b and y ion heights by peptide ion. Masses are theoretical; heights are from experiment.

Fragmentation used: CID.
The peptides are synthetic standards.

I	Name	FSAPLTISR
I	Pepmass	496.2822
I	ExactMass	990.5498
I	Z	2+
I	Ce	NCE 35
m/z	Height	assignment
175.119	8	y1
235.108	135	b2
262.151	56	y2
295.187	5	y5++
306.145	66	b3
343.713	366	y6++
375.235	60	y3
379.232	544	y7++
403.198	13	b4
422.748	5	y8++
476.283	106	y4
516.282	22	b5
589.367	61	y5
617.329	19	b6
686.420	999	y6
730.413	16	b7
757.457	362	y7
817.445	4	b8
844.489	58	y8

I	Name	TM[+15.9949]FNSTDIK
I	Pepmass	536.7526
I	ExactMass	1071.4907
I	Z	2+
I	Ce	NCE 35
m/z	Height	assignment
249.090	178	b2
260.197	187	y2
282.155	1	y5++
339.177	1	y6++
375.224	26	y3
396.159	58	b3
412.711	7	y7++
476.271	55	y4
486.229	119	y8++
510.202	59	b4
563.304	81	y5
597.234	19	b5
677.346	168	y6
698.281	9	b6
813.308	193	b7
824.415	999	y7
926.392	32	b8
971.450	19	y8

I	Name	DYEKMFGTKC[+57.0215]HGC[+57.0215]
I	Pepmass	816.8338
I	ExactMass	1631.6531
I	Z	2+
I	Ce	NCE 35
m/z	Height	assignment
236.070	12	y2
279.098	72	b2
373.129	162	y3
408.140	100	b3
410.165	6	y7++
436.186	4	b7++
483.700	28	y8++
533.159	217	y4
536.235	112	b4
549.220	43	y9++
613.267	325	y10++
661.254	248	y5
667.276	298	b5
677.789	195	y11++
699.302	605	b11++
727.813	344	b12++
759.320	999	y12++
762.302	508	y6
819.324	39	y7
871.365	57	b7
966.392	922	y8
972.413	88	b8
1097.432	792	y9
1100.508	163	b9
1225.527	117	y10
1260.539	60	b10
1354.570	26	y11
1397.598	50	b11
1454.619	16	b12
1517.633	1	y12

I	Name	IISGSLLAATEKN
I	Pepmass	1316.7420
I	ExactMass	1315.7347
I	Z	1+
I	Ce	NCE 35
m/z	Height	assignment
491.246	172	y4
562.283	175	y5
633.320	390	y6
684.429	359	b7
746.404	418	y7
755.466	171	b8
826.503	487	b9
859.488	138	y8
927.551	264	b10
946.520	41	y9
1003.542	327	y10
1056.594	329	b11
1090.574	999	y11
1184.688	956	b12
1203.658	138	y12

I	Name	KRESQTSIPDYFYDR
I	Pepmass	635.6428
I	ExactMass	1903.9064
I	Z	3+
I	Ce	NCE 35
m/z	Height	assignment
251.143	2	b4++
285.203	21	b2
290.146	7	y2
315.172	7	b5++
365.696	27	b6++
409.212	68	b7++
414.246	14	b3
439.688	32	y6++
453.209	60	y3
465.754	426	b8++
488.214	747	y7++
501.278	12	b4
514.280	19	b9++
544.756	64	y8++
571.794	79	b10++
588.272	8	y9++
600.278	89	y4
629.337	30	b5
653.325	25	b11++
702.825	5	y11++
726.859	25	b12++
730.384	32	b6
746.341	4	y12++
763.341	200	y5
808.391	12	b13++
817.416	38	b7
865.905	87	b14++
878.368	95	y6
888.913	20	y14++
930.500	501	b8
975.421	999	y7
1027.553	1	b9
1088.505	19	y8
1142.580	4	b10
1175.537	11	y9
1276.584	4	y10
1305.643	1	b11

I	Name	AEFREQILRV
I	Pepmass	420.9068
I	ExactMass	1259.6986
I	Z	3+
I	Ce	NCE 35
m/z	Height	assignment
194.139	1	y3++
201.087	155	b2
250.681	5	y4++
252.632	6	b4++
274.187	10	y2
314.711	4	y5++
317.153	5	b5++
348.155	7	b3
379.232	5	y6++
381.182	33	b6++
387.271	96	y3
437.725	22	b7++
457.283	35	y7++
494.267	3	b8++
500.355	54	y4
504.257	3	b4
530.817	999	y8++
572.317	11	b9++
595.338	67	y9++
628.414	4	y5
633.299	4	b5
757.457	3	y6
761.358	10	b6
874.442	1	b7

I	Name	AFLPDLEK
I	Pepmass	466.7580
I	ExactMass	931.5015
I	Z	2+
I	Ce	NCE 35
m/z	Height	assignment
147.113	3	y1
219.113	544	b2
252.637	1	y4++
276.155	3	y2
301.163	3	y5++
332.197	430	b3
357.705	151	y6++
389.239	9	y3
429.250	4	b4
431.239	34	y7++
504.266	9	y4
544.277	4	b5
601.319	999	y5
657.361	4	b6
714.403	837	y6
786.403	13	b7
861.472	9	y7

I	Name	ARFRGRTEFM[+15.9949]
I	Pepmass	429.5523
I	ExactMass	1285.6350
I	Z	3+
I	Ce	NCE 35
m/z	Height	assignment
166.053	307	y1
228.146	44	b2
266.161	192	b4++
294.672	11	b5++
313.122	260	y2
350.160	43	y5++
372.722	79	b6++
378.671	23	y6++
442.164	12	y3
487.768	172	b8++
530.256	247	y8++
531.315	187	b4
543.212	4	y4
561.302	999	b9++
588.336	68	b5
608.306	23	y9++
699.313	9	y5
744.438	7	b6
756.334	49	y6
912.436	7	y7

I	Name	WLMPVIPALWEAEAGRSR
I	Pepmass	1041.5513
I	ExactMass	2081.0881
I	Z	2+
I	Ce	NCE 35
m/z	Height	assignment
300.171	37	b2
418.252	8	y3
431.211	47	b3
475.274	37	y4
528.264	55	b4
531.260	33	y9++
546.311	218	y5
623.320	30	y11++
627.332	77	b5
671.847	166	y12++
675.353	50	y6
728.389	121	y13++
740.416	134	b6
746.390	285	y7
826.449	999	y15++
837.469	26	b7
875.433	83	y8
891.970	613	y16++
908.506	69	b8
948.512	112	y17++
954.495	61	b17++
1061.512	80	y9
1174.596	90	y10
1207.670	26	b10
1245.633	28	y11
1336.712	56	b11
1342.686	732	y12
1407.749	28	b12
1455.770	82	y13
1536.792	54	b13
1554.839	17	y14
1607.829	5	b14
1651.891	178	y15
1664.850	12	b15
1782.932	33	y16
1820.952	14	b16
1907.984	65	b17

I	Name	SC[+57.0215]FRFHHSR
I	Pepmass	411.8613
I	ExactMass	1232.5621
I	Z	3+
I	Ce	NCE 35
m/z	Height	assignment
175.119	18	y1
200.109	116	y3++
248.070	61	b2
262.151	117	y2
268.638	23	y4++
276.123	6	b4++
342.172	12	y5++
349.658	10	b5++
395.138	22	b3
399.210	235	y3
418.187	32	b6++
420.223	49	y6++
486.716	49	b7++
493.757	999	y7++
530.232	30	b8++
536.269	16	y4
551.240	19	b4
573.772	152	y8++
683.337	12	y5
698.308	26	b5
835.367	80	b6

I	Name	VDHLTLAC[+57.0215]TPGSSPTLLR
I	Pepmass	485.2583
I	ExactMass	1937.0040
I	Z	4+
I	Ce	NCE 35
m/z	Height	assignment
144.605	1	y2++
175.119	24	y1
201.147	8	y3++
215.103	10	b2
233.126	9	b4++
288.203	22	y2
300.197	44	y5++
340.192	20	b6++
343.713	29	y6++
352.162	14	b3
375.711	84	b7++
387.229	7	y7++
401.287	56	y3
415.740	25	y8++
455.726	970	b8++
464.267	160	y9++
465.246	100	b4
502.335	19	y4
506.250	999	b9++
514.790	50	y10++
575.310	18	y16+++
583.287	39	b11++
594.806	48	y11++
599.388	43	y5
613.652	20	y17+++
626.803	26	b12++
630.324	31	y12++
670.319	50	b13++
679.377	36	b6
686.420	19	y6
686.866	19	y13++
718.846	7	b14++
737.390	10	y14++
750.414	45	b7
769.369	5	b15++
773.452	5	y7
830.473	4	y8
910.445	38	b8
927.526	3	y9
1011.493	79	b9

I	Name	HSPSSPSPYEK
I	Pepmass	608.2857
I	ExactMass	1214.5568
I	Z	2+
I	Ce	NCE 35
m/z	Height	assignment
225.098	304	b2
276.155	10	y2
297.138	1	b6++
312.155	1	y5++
322.151	3	b3
360.682	4	y6++
389.180	2	b8++
404.198	3	y7++
409.183	6	b4
439.219	8	y3
447.714	2	y8++
470.712	4	b9++
496.215	33	b5
496.240	33	y9++
535.233	10	b10++
536.271	46	y4
539.756	84	y10++
593.268	26	b6
623.304	6	y5
680.300	29	b7
720.356	60	y6
777.353	2	b8
807.388	26	y7
894.420	25	y8
940.416	22	b9
991.473	999	y9
1069.458	55	b10
1078.505	139	y10